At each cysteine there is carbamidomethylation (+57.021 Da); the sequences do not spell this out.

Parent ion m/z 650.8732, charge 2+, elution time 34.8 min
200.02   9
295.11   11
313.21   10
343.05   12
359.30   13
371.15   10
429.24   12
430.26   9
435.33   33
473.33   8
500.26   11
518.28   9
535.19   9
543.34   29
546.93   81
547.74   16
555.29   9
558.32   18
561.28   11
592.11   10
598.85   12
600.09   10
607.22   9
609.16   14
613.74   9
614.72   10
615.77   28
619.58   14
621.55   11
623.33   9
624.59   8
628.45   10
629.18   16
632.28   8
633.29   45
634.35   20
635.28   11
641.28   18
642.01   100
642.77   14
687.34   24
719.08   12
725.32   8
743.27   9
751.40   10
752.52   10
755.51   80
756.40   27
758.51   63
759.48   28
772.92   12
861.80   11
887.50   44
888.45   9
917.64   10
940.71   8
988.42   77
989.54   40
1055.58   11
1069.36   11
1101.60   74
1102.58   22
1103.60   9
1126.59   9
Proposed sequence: AKLTEAEQALAR
Conf.: 99%
Modifications: none | Formula: C55H97N17O19 | Mass error: +13.2 ppm | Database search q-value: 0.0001 | Precursor neutral mass: 1299.732 Da | Order not shown by the fragments: A1-K2
Peak labels: 642.01 parent-H2O 2+; 988.42 y9; 1101.60 y10; 758.51 y7; 887.50 y8; 989.54 y9 isotope; 435.33 y8-H2O 2+; 543.34 b5; 759.48 y7 isotope; 687.34 y6; 1102.58 y10 isotope; 558.32 y5; 359.30 y3; 1055.58 b10; 313.21 b3; 888.45 y8 isotope; 430.26 y4; 1126.59 b11; 200.02 b2; 725.32 b7-H2O

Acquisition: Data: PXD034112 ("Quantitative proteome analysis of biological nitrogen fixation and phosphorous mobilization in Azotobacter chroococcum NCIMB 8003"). Conditions of this sample: organism: Azotobacter chroococcum; strain: NCIMB 8003; material: cells. Digestion: trypsin. Recorded with CID fragmentation (instrument: Orbitrap Fusion). Fragment tolerance: 0.5 m/z.